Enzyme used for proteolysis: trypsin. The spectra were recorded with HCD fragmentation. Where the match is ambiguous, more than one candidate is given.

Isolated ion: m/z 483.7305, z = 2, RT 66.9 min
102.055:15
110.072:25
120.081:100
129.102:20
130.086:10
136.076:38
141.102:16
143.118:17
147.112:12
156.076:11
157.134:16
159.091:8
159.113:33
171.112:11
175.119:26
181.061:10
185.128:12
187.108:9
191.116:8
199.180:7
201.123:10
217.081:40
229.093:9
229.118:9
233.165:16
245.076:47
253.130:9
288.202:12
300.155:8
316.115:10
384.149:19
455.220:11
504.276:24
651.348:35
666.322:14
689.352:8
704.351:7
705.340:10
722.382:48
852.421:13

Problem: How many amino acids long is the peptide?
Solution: A total of 8 residues.

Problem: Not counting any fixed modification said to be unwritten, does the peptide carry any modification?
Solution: No, there is none to report.

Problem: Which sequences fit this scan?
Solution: DEAFSELR
How sure: secure

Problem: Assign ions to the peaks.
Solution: 102.06: immonium E, 120.08: immonium F, 175.12: y1, 217.08: a2, 245.08: b2, 288.20: y2, 316.12: b3, 504.28: y4, 651.35: y5, 722.38: y6

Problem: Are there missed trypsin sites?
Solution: The peptide contains none.

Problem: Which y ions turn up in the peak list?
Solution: y1, y2, y4, y5 and y6.

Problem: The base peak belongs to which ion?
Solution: You are looking at immonium F at m/z 120.081, which corresponds to the immonium ion of phenylalanine.